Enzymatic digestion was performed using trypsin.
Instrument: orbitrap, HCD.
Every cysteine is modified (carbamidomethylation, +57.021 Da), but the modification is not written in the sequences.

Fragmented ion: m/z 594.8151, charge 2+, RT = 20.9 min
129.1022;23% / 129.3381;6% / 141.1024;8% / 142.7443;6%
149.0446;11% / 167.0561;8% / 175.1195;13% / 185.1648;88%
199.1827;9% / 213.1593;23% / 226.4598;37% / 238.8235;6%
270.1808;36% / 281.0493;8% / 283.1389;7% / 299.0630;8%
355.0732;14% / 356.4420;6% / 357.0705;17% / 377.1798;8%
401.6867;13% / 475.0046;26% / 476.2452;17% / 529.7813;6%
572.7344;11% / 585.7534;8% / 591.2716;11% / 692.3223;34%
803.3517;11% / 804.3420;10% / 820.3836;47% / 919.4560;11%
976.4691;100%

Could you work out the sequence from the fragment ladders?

Neutral precursor mass: 1187.616 Da, from m/z 594.8151 at charge 2+.

Here is the y series, read from the C-terminus and starting from water plus a proton (19.018):
y1 175.1195: +156.1017 = R
y3 377.1798: +202.0603 = a gap consistent with A + M, or D + S
y4 476.2452: +99.0654 = V
y5 591.2716: +115.0264 = D
y6 692.3223: +101.0507 = T
y7 820.3836: +128.0613 = Q
y8 919.4560: +99.0724 = V
y9 976.4691: +57.0131 = G
Beyond the last y ion, up to the whole peptide (MH+): 212.15 = a gap consistent with L/I + V

b series (read from the N-terminus; start 1.007, a proton):
b2 213.1593: +212.1520 = a gap consistent with L/I + V
b3 270.1808: +57.0215 = G

Result: <212.1520>GVQTDV<202.0603>R, incomplete where a mass is shown.

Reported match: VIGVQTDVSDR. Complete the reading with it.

- VI: calculated 212.152, observed 212.1520
- SD: calculated 202.059, observed 202.0603
Calculated mass 1187.615 Da; observed 1187.616 Da.

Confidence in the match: confident
Explained peaks: 175.1195 y1, 185.1648 a2, 213.1593 b2, 270.1808 b3, 377.1798 y3, 401.6867 y7-H2O++, 476.2452 y4, 591.2716 y5, 692.3223 y6, 803.3517 y7-NH3, 820.3836 y7, 919.4560 y8, 976.4691 y9